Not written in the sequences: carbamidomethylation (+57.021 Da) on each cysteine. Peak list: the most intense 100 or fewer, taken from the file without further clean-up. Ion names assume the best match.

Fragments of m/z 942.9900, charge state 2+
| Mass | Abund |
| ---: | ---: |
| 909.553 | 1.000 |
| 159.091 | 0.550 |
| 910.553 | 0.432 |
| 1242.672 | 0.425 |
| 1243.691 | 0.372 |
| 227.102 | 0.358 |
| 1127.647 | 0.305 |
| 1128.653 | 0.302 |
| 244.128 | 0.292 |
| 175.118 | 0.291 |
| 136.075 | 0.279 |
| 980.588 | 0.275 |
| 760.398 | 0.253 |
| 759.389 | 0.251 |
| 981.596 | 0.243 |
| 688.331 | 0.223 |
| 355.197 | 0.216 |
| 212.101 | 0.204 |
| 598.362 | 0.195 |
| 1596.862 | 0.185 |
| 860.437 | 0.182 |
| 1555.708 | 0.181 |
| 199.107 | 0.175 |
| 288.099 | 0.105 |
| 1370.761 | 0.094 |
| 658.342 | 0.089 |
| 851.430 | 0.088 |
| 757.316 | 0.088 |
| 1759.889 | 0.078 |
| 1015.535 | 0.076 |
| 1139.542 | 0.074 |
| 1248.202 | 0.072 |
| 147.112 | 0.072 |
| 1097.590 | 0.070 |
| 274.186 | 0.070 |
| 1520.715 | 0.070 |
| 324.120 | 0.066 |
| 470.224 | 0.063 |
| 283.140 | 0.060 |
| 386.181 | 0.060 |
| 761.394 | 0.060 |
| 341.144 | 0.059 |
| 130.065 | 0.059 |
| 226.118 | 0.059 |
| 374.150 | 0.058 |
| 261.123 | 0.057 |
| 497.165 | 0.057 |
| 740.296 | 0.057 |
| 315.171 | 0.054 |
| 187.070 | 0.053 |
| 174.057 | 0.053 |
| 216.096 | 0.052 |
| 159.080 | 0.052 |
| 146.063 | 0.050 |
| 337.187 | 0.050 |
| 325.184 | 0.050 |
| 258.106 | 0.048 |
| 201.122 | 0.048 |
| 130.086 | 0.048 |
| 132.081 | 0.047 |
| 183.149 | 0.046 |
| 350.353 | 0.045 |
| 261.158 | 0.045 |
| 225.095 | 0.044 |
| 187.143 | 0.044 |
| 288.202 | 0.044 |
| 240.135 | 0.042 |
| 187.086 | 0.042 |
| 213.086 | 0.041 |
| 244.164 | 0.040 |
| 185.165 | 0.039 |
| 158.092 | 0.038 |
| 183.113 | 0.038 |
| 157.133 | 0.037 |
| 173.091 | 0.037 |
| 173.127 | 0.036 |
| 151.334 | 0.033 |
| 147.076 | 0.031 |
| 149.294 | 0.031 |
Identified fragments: y1-NH3 158.09 | y1 175.12 | y2 274.19 | PNI internal 325.18 | PEK-H2O internal 337.19 | NPE internal 341.14 | PEK internal 355.20 | PEKD internal 470.22 | y5 598.36 | b6-H2O 740.30 | y8 909.55 | y8 isotope 910.55 | y9 980.59 | y9 isotope 981.60 | y10 1127.65 | y10 isotope 1128.65 | y11 1242.67 | y12 1370.76 | y14 1596.86
Best candidate: [Carbamyl]-MNPEKDFAPLTPNIVR
Chance of being right: 0.90
Could also be: none close
Modifications: carbamylation on the N-terminus | Monoisotopic mass: 1883.9564 Da | Error: +4.8 ppm | Matched intensity: 42% | Bonds covered: 9 of 15 | Source protein: Protein VAC14 homolog (VAC14, Q08AM6) | Position in protein: 1-16 | Organism: Homo sapiens | Order not fixed by the main ion series: M1-N2, P3-E4, P9-T11, P12-I14

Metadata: The biological source of the sample is Homo sapiens. The sample: material: colon mucosa biopsy (sigmoid); clinical group: ulcerative colitis (non-inflamed tissue); method: nanoLC C18, Q Exactive Plus, positive DDA, label-free. Digestion of the proteins employed trypsin. Ions fragmented via HCD.